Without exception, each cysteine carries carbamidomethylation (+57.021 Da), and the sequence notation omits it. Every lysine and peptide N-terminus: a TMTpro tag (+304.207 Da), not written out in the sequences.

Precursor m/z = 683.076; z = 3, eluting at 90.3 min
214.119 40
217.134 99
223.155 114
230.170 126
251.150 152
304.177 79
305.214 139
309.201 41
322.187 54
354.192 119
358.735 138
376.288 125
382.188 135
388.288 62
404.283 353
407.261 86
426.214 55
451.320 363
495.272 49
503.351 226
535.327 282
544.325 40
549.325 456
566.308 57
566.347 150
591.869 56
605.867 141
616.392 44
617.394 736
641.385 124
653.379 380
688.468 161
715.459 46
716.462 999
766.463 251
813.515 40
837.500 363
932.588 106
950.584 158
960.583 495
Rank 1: VVNVPFHLALSDK, 99%
Modified residues: only the fixed ones
Elemental formula: C83[13C]14H157N19[15N]4O24
Explained intensity: 84%
Bonds covered: 12 of 12
Peak assignments:
int VN: 214.12
int HL-CO: 223.16
int HL: 251.15
tag ion: 305.21
int HLA: 322.19
a1+: 376.29
int PFH: 382.19
b1+: 404.28
y1+: 451.32
int PFHL: 495.27
b2+: 503.35
y7++: 544.33
b7++: 549.33
int PFHLA: 566.31
y2+: 566.35
b8++: 605.87
b3+: 617.39
b9++: 641.39
y3+: 653.38
a4+: 688.47
b4+: 716.46
y4+: 766.46
b5+: 813.52
y5+: 837.50
a6+: 932.59
y6+: 950.58
b6+: 960.58

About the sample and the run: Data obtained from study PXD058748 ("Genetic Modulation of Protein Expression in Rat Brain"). Source species: Rattus norvegicus. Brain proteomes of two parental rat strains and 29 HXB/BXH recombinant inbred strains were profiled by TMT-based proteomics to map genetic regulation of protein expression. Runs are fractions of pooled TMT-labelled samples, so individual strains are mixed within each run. Conditions of this sample: material: whole brain. The peptides come from proteins digested with trypsin. Instrument: Orbitrap Fusion, HCD.